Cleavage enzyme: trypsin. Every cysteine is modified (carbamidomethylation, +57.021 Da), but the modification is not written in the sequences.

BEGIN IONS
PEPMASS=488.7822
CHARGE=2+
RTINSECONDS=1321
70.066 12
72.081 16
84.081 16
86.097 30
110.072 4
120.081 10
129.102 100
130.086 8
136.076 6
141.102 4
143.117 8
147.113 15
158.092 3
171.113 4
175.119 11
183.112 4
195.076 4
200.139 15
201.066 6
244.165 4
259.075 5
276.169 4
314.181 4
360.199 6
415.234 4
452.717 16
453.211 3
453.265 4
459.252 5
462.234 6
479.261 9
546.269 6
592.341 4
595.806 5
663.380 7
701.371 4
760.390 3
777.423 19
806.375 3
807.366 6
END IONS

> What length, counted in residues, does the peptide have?
Residues: 9.

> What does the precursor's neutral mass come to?
In daltons, 975.550, from (m/z − 1.00728) × 2.

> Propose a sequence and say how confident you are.
AKNAIANFK - 99%

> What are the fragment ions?
y1-H2O 129.102
immonium L/I 86.097
y7 777.423
immonium K-NH3 84.081
y1 147.113
b2 200.139
immonium F 120.081
y4 479.261
y1-NH3 130.086
y6 663.380
y4-NH3 462.234
y8²⁺ 453.265
b3 314.181
y5 592.341
b2-NH3 183.112
b6-H2O²⁺ 276.169
y7-NH3 760.390

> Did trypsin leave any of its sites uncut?
1; cleavage was missed after K2.

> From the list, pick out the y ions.
y1, y4, y5, y6, y7 and y8.